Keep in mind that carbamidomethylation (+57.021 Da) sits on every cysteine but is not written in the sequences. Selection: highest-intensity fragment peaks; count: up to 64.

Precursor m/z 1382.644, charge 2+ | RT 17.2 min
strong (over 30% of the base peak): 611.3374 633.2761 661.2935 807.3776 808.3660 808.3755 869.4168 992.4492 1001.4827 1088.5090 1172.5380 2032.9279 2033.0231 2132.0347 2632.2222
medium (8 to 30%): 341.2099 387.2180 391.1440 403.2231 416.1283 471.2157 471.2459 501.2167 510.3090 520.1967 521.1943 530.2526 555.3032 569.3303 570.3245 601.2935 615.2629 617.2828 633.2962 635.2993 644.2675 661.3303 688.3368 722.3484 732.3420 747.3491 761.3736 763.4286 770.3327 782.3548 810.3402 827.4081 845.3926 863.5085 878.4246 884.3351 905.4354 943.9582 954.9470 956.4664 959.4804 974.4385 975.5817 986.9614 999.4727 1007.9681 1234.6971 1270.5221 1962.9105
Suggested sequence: SKNAEMFPSPT[+79.9663]PPLVSPTAVIEEEN - 99%
Mods: phosphorylation on T11
Chemical formula: C118H187N28O44PS
Monoisotopic mass: 2763.2714 Da
Backbone bonds with an ion: 13 of 24
Specificity: one end was not made by the enzyme
Residues the ladder does not order: S1-E5, P10-T11, P12-V15, P17-A19
Peak identities:
391.1440 → y3
471.2459 → VIEE internal
501.2167 → IEEE internal
520.1967 → y4
530.2526 → b5
611.3374 → PTAVIE internal
615.2629 → y5-H2O
633.2761 → y5
635.2993 → b12-H3PO4++
644.2675 → b6-NH3
661.2935 → b6
732.3420 → y6
808.3660 → b7
905.4354 → b8
974.4385 → b9-H2O
992.4492 → b9
1001.4827 → y9
1007.9681 → b19-H2O++
1088.5090 → y10
1172.5380 → b11-H3PO4
1270.5221 → b11
2032.9279 → b19
2132.0347 → b20
2632.2222 → b24

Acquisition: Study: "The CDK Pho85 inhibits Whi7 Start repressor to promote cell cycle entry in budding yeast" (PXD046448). The sample under study is from Saccharomyces cerevisiae. Phosphoproteomics of budding yeast comparing wild-type and pho85 deletion cells expressing GAL1-driven WHI7-HA induced with beta-estradiol. Whi7 was immunoprecipitated and phosphopeptides were enriched to find Pho85-dependent phosphorylation. Sample conditions: genotype: wild type; method: TiO2 phospho enrichment, timsTOF Flex ddaPASEF. Proteins were digested with trypsin.